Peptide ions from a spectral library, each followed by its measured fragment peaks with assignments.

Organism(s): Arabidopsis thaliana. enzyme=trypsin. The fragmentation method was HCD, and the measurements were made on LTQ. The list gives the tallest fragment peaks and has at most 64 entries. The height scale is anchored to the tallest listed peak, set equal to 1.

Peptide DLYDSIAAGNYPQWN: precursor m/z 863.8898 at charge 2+
101.071 ... 0.055 immonium Q
115.087 ... 0.078
120.081 ... 0.080
129.102 ... 0.051
130.065 ... 0.057
132.081 ... 0.055
133.061 ... 0.175 y1
136.076 ... 0.461 immonium Y
159.091 ... 0.829 immonium W
170.060 ... 0.052
198.123 ... 0.068 int. PQ-CO
201.123 ... 0.350 a2
213.159 ... 0.062
226.118 ... 0.816 int. PQ
229.118 ... 0.297 b2
258.108 ... 0.045
279.097 ... 0.079 int. YD
285.087 ... 0.067
298.143 ... 0.082
302.113 ... 0.481 y2-NH3
316.150 ... 0.051 int. DSI
319.139 ... 0.459 y2
347.160 ... 0.044
348.118 ... 0.116 int. YDS-H2O
355.171 ... 0.111
366.129 ... 0.092 int. YDS
369.175 ... 0.045
369.251 ... 0.063
384.202 ... 0.056
387.188 ... 0.055 int. DSIA
389.185 ... 0.048
392.181 ... 0.163 b3
406.169 ... 0.063 int. AGNY
411.224 ... 0.057
412.197 ... 0.263 int. PQW
413.213 ... 0.047
429.181 ... 0.042
432.187 ... 0.048 int. GNYP
440.214 ... 0.057
461.200 ... 0.071
468.318 ... 0.067
477.208 ... 0.132
507.207 ... 0.116 b4
526.246 ... 0.057
527.224 ... 0.281 y4-NH3
544.251 ... 1.000 y4
574.280 ... 0.049
575.266 ... 0.056
576.226 ... 0.175 b5-H2O
580.286 ... 0.050
594.239 ... 0.135 b5
631.281 ... 0.044
661.320 ... 0.047
689.298 ... 0.082
702.319 ... 0.043
707.316 ... 0.195 b6
719.393 ... 0.045
746.322 ... 0.059
757.372 ... 0.104
778.359 ... 0.069 b7
888.407 ... 0.045 b9-H2O
1095.569 ... 0.048
1159.563 ... 0.066
1183.523 ... 0.063 b11
Certainty: 0.99

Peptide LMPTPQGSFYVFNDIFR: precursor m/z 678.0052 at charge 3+
104.053 ... 0.032 immonium M
111.044 ... 0.089
113.060 ... 0.060
115.086 ... 0.034
119.049 ... 0.027
120.081 ... 0.640 immonium F
131.070 ... 0.093
133.086 ... 1.000
136.075 ... 0.459 immonium Y
137.060 ... 0.060
147.112 ... 0.036
151.096 ... 0.036
155.069 ... 0.088
159.091 ... 0.030
166.086 ... 0.030
169.133 ... 0.319
171.113 ... 0.050 int. PT-CO
175.098 ... 0.059
175.118 ... 0.100 y1
177.112 ... 0.272
183.148 ... 0.027
195.122 ... 0.063
199.106 ... 0.060 int. PT
217.136 ... 0.313 a2
219.149 ... 0.122 int. VF-CO
221.136 ... 0.035
226.118 ... 0.129 int. PQ
235.144 ... 0.050 int. YV-CO
239.148 ... 0.052
243.123 ... 0.046
245.131 ... 0.108 b2
247.143 ... 0.045 int. VF
253.117 ... 0.031
262.118 ... 0.038 int. FN
263.138 ... 0.076 int. YV
283.139 ... 0.079 int. PQG
283.174 ... 0.041
287.147 ... 0.038
305.158 ... 0.035 y2-NH3
322.186 ... 0.083 y2
327.200 ... 0.033
352.160 ... 0.038
370.170 ... 0.043 int. PQGS
377.143 ... 0.030 int. FND
424.215 ... 0.043 int. PTPQ
435.270 ... 0.137 y3
550.299 ... 0.109 y4
568.270 ... 0.026 int. PTPQGS
664.340 ... 0.224 y5
680.303 ... 0.032 int. PQGSFY
697.325 ... 0.061
715.338 ... 0.053
787.379 ... 0.031
794.388 ... 0.061 b8-H2O
795.389 ... 0.108 y13(2+)
811.406 ... 0.448 y6
860.394 ... 0.035
878.396 ... 0.048
910.477 ... 0.167 y7
959.469 ... 0.040 b9
1073.538 ... 0.082 y8
1122.523 ... 0.026 b10
1220.598 ... 0.030 y9
1364.667 ... 0.047 y11
Certainty: 0.99